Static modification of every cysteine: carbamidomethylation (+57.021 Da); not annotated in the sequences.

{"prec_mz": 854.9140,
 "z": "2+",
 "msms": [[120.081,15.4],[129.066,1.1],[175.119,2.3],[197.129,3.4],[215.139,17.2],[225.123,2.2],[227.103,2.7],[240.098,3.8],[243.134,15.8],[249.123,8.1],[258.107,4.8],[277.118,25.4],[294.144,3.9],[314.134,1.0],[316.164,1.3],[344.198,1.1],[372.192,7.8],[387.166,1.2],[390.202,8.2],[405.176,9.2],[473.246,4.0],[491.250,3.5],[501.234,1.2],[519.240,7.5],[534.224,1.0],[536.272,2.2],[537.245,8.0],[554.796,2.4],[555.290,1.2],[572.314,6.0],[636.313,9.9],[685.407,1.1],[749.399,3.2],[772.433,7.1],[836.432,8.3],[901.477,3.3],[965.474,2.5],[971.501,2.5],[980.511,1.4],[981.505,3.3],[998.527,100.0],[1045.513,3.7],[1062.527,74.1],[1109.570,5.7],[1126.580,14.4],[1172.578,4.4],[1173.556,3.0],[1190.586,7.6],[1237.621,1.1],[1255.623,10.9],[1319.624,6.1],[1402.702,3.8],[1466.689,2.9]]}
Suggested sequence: EIFEQPESIVNTM[+15.9949]R [confident, 99%]
PTMs: oxidation on M13; Error: -0.2 ppm; Intensity explained: 92%; Cleavages seen: 10 of 13; Measured neutral mass: 1707.813 Da; Residues whose order the peaks leave open: E1-I2, N11-M13
Ions assigned: 175.119 = y1; 537.245 = y4; 636.313 = y5; 749.399 = y6; 836.432 = y7; 965.474 = y8; 1062.527 = y9; 1190.586 = y10; 1319.624 = y11; 1466.689 = y12; 243.134 = b2; 390.202 = b3; 519.240 = b4; 1172.578 = b10; 473.246 = y4-CH4SO; 572.314 = y5-CH4SO; 772.433 = y7-CH4SO; 901.477 = y8-CH4SO; 998.527 = y9-CH4SO; 1126.580 = y10-CH4SO; 1173.556 = y10-NH3; 1255.623 = y11-CH4SO; 1402.702 = y12-CH4SO; 225.123 = b2-H2O; 372.192 = b3-H2O; 501.234 = b4-H2O; 215.139 = a2; 491.250 = a4; 227.103 = internal PE; 240.098 = internal EQ-H2O; 249.123 = internal FE-CO; 258.107 = internal EQ; 277.118 = internal FE; 314.134 = internal PES; 387.166 = internal FEQ-H2O; 405.176 = internal FEQ; 120.081 = imm. F

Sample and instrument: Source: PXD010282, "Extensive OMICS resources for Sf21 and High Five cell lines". Species listed for the study: Spodoptera frugiperda and Trichoplusia ni. Recorded for this sample: strain: High Five; material: cells; extract: tryptic peptides, high pH reversed-phase prefractionated; method: MaxQuant Andromeda peak list, HCD FTMS. Proteins were cut into peptides with trypsin. Processing: isotope clusters collapsed and converted to charge 1; other peaks left as measured.